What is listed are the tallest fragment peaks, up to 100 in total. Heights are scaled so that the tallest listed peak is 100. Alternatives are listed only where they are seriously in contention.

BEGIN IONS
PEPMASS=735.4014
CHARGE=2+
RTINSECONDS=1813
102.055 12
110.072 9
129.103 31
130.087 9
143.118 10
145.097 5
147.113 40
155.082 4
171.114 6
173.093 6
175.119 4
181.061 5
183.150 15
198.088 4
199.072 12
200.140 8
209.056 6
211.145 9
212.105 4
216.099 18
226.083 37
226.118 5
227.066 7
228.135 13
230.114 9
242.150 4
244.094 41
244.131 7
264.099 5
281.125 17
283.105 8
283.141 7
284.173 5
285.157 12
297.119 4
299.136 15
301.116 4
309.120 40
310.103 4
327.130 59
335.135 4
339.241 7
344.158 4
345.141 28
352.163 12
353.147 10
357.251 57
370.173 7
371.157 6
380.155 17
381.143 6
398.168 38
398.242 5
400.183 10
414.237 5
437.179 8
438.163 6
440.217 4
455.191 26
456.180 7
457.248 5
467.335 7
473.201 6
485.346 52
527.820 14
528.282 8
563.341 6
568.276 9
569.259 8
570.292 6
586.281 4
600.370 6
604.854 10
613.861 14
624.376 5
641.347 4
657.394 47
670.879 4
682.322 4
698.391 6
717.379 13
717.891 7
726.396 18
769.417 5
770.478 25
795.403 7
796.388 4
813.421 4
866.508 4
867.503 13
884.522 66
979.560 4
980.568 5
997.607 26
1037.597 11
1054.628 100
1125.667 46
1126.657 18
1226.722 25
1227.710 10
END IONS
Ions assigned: 147.113 -> y1 +K, 357.251 -> y3 +PI, 485.346 -> y4 +K, 600.370 -> y5 +D, 657.394 -> y6 +G, 770.478 -> y7 +L, 884.522 -> y8 +N, 997.607 -> y9 +L, 1054.628 -> y10 +G, 527.820 -> y10(2+), 1125.667 -> y11 +A, 563.341 -> y11(2+), 1226.722 -> y12 +T, 613.861 -> y12(2+), 670.879 -> y13(2+) +N, 244.094 -> b2 +EN, 345.141 -> b3 +T, 473.201 -> b5 +AG, 586.281 -> b6 +L, 129.103 -> y1-18, 130.087 -> y1-17, 339.241 -> y3-18, 467.335 -> y4-18, 866.508 -> y8-18, 867.503 -> y8-17, 1037.597 -> y10-17, 604.854 -> y12-18(2+), 226.083 -> b2-18, 227.066 -> b2-17, 327.130 -> b3-18, 398.168 -> b4-18, 455.191 -> b5-18, 568.276 -> b6-18, 569.259 -> b6-17, 682.322 -> b7-18, 795.403 -> b8-18, 796.388 -> b8-17, 102.055 -> a1, 216.099 -> a2, 726.396 -> parent-18(2+), 143.118 -> internal-GL-28, 145.097 -> internal-TA-28, 155.082 -> internal-TA-18, 171.114 -> internal-GL, 173.093 -> internal-TA, 183.150 -> internal-PI-28, 200.140 -> internal-LN-28, 211.145 -> internal-PI, 212.105 -> internal-TAG-18, 228.135 -> internal-LN, 230.114 -> internal-TAG, 242.150 -> internal-AGL, 244.131 -> internal-DK, 285.157 -> internal-GLN, 344.158 -> internal-NTAG, 398.242 -> internal-GLNL, 400.183 -> internal-NLGD, 414.237 -> internal-LGDK
Assignment: ENTAGLNLGDKPIK - very strong
Modifications: none | Calculated monoisotopic mass: 1468.7886 Da | Matched intensity: 76% | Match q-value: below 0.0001 | Source protein: RRM domain-containing protein (FUG_LOCUS72768, A0A2H3GEQ5) | Precursor neutral mass: 1468.788 Da | Order not shown by the fragments: P12-I13

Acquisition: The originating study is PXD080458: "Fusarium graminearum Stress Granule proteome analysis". The sample is from Fusarium graminearum. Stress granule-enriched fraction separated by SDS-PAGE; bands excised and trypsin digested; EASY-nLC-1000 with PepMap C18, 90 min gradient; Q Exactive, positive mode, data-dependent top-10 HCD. Sample details: extract: stress granule-enriched fraction. Digestion of the proteins employed trypsin. Instrument: Q Exactive.